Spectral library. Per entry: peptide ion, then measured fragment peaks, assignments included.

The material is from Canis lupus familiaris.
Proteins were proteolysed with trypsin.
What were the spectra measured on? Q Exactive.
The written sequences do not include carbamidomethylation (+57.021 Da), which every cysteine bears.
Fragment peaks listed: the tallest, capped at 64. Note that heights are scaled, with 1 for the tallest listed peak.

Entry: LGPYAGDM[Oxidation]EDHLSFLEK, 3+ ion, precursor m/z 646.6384
101.07 0.19
102.06 0.19 "imm E"
110.07 0.64 "imm H"
120.08 0.97 "imm F"
127.09 0.72 "internal GP-CO"
129.10 0.91 "y1-H2O"
130.07 0.06 "y2-NH3(2+)"
130.09 0.66 "y1-NH3"
133.09 0.33
136.08 1.00 "imm Y"
143.12 0.23 "a2"
147.11 0.88 "y1"
155.08 0.61 "internal GP"
157.10 0.42
159.09 0.33
171.11 0.15 "b2"
171.14 0.18
175.12 0.14
187.14 0.06
201.12 0.06 "internal LS"
205.10 0.19
207.11 0.21 "internal YA-CO"
227.20 0.64
229.12 0.13
233.13 0.94 "internal PY-CO"
235.11 0.18 "internal YA"
240.13 0.17
244.09 0.08 "internal AGD"
252.11 0.06
258.15 0.49 "y2-H2O"
261.12 0.36 "internal PY"
276.15 0.34 "y2"
284.12 0.23
288.20 0.21
290.15 0.07
318.14 0.24 "internal GPY"
332.16 0.13 "internal PYA"
361.19 0.08
389.18 0.07 "internal GPYA"
389.24 0.15 "y3"
390.21 0.08
403.24 0.08
437.24 0.07 "y7(2+)"
474.26 0.06
586.33 0.19
589.29 0.07
600.80 0.08
623.34 0.21 "y5"
686.82 0.16 "y12-CH4SO(2+)"
690.29 0.07
717.35 0.06
718.82 0.07 "y12(2+)"
719.32 0.16
722.34 0.47 "y13-CH4SO(2+)"
736.41 0.15 "y6"
754.34 0.41 "y13(2+)"
804.37 0.17
830.44 0.08
835.87 0.18 "y14(2+)"
873.47 0.19 "y7"
874.49 0.06
966.40 0.06
988.51 0.08 "y8"
1372.62 0.14
Confidence: confident

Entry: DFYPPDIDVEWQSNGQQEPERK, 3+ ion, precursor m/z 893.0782
101.07 0.08 "imm Q"
119.05 0.10
120.08 0.16 "imm F"
126.06 0.03
129.10 0.09 "y1-H2O"
130.07 0.10
136.08 1.00 "imm Y"
159.09 0.21 "imm W"
175.09 0.04
187.09 0.03
199.17 0.02
213.09 0.13 "internal PD"
227.20 0.06
233.13 0.06 "internal YP-CO"
235.11 0.72 "a2"
261.12 0.02 "internal YP"
263.10 0.35 "b2"
298.12 0.02
303.21 0.08 "y2"
310.14 0.13 "internal PPD"
315.15 0.03 "internal WQ"
344.15 0.03
395.23 0.04
401.21 0.03
423.22 0.09 "internal PPDI"
426.16 0.03 "b3"
441.20 0.13
529.31 0.31 "y4"
538.25 0.18 "internal PPDID"
540.26 0.02 "internal PDIDV"
543.27 0.02 "y9(2+)"
586.78 0.03 "y10(2+)"
637.32 0.09 "internal PPDIDV"
658.35 0.09 "y5"
661.29 0.02
669.31 0.04 "internal PDIDVE"
719.34 0.02
745.68 0.06
751.36 0.09 "y19(3+)"
759.89 0.05
766.36 0.25
768.40 0.02 "y6-H2O"
786.40 0.09 "y6"
915.43 0.03 "y15(2+)"
952.44 0.02
954.44 0.03 "y8-NH3"
971.50 0.13 "y8"
972.48 0.06
1029.47 0.03 "y17(2+)"
1053.47 0.03
1062.47 0.09 "b9"
1069.49 0.03 "y18-NH3(2+)"
1078.01 0.12 "y18(2+)"
1080.49 0.03
1085.52 0.07 "y9"
1118.01 0.07 "y19-NH3(2+)"
1119.00 0.06
1126.53 0.36 "y19(2+)"
1172.56 0.16 "y10"
1283.59 0.03 "y11-NH3"
1300.60 0.08 "y11"
1486.68 0.10 "y12"
1615.72 0.03 "y13"
1714.77 0.03 "y14"
Confidence: confident

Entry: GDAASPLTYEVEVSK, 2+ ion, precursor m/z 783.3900
101.07 0.12
110.07 0.06
115.09 0.06 "internal AA-CO"
120.08 0.06
127.05 0.09
129.10 0.26 "y1-H2O"
130.09 0.09 "y1-NH3"
133.09 0.09
136.08 0.21 "imm Y"
143.08 0.07 "internal AA"
147.11 0.20 "y1"
157.10 0.11 "internal SP-CO"
159.08 0.26 "internal AS"
169.13 0.07
173.06 0.20 "b2"
183.15 0.36 "internal PL-CO"
185.09 0.11 "internal SP"
198.09 0.07
201.12 0.06
211.14 0.20 "internal PL"
216.10 0.12 "a3"
227.20 0.21
234.14 0.24 "y2"
244.09 1.00 "b3"
260.09 0.12
263.14 0.09
270.11 0.08
286.10 0.25
287.14 0.08 "a4"
294.18 0.07 "internal PLT-H2O"
312.19 0.09 "internal PLT"
313.12 0.09
315.13 0.12 "b4"
331.12 0.23
333.21 0.12 "y3"
357.14 0.21
384.15 0.10 "b5-H2O"
392.18 0.07 "internal YEV"
402.16 0.08 "b5"
462.26 0.09 "y4"
474.03 0.07
493.23 0.08 "internal TYEV"
561.32 0.10 "y5"
573.80 0.12 "y10-H2O(2+)"
582.81 0.07 "y10(2+)"
583.32 0.08
604.30 0.09 "internal PLTYE"
690.37 0.11 "y6"
703.36 0.22 "internal PLTYEV"
832.40 0.25
853.44 0.17 "y7"
954.48 0.46 "y8"
1164.62 0.67 "y10"
1251.65 0.18 "y11"
1252.63 0.09
Confidence: confident